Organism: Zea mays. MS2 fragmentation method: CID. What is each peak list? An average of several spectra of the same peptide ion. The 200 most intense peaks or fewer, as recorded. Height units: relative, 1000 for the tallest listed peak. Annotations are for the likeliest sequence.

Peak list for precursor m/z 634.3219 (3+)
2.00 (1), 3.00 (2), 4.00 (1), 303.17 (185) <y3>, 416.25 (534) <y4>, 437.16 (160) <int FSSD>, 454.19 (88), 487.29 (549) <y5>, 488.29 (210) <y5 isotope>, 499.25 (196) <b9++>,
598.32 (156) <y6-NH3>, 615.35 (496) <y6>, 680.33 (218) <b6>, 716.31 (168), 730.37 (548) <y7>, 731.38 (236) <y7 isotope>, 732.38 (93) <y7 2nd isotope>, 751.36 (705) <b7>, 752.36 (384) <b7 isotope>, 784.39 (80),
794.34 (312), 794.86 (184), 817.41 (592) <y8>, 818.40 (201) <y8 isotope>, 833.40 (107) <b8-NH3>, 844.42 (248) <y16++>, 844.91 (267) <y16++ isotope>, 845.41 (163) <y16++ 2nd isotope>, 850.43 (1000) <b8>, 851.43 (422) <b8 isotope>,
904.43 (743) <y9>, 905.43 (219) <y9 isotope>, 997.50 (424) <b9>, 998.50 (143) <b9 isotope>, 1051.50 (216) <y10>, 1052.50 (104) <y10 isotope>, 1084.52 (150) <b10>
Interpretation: NVVTHEAVFSSDQALAGR
Probability correct: 99%
Modified residues: none | Molecular formula: C81H129N25O28 | Calculated mass: 1899.9439 Da | Matched intensity: 92% | Bonds covered: 11 of 17